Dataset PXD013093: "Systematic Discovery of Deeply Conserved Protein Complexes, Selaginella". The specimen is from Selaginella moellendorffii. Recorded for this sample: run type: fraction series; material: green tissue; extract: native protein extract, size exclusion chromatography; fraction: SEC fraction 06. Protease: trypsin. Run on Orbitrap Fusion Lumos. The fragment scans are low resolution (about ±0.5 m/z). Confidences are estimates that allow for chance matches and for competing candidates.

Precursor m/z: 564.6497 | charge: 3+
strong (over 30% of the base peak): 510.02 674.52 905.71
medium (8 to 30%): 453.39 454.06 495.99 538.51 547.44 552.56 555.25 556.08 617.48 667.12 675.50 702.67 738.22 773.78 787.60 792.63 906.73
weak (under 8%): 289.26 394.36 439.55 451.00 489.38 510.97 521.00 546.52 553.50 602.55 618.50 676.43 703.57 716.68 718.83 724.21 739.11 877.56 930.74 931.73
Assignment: LHEALVELLGQEAAAK
Confidence: very strong
Other candidates: none found
Elemental formula: C75H126N20O24
Bond coverage: 9 of 15
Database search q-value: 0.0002
Residues the ladder does not order: L1-E7
Peak labels: 289.26 y3; 489.38 y5; 617.48 y6; 674.52 y7; 787.60 y8; 394.36 y8^2; 451.00 y9^2; 792.63 b7; 905.71 b8; 453.39 b8^2; 510.02 b9^2; 538.51 b10^2; 602.55 b11^2; 667.12 b12^2; 702.67 b13^2; 738.22 b14^2; 773.78 b15^2; 556.08 y11-18^2; 546.52 b5-18; 547.44 b5-17; 618.50 y6 isotope; 675.50 y7 isotope; 906.73 b8 isotope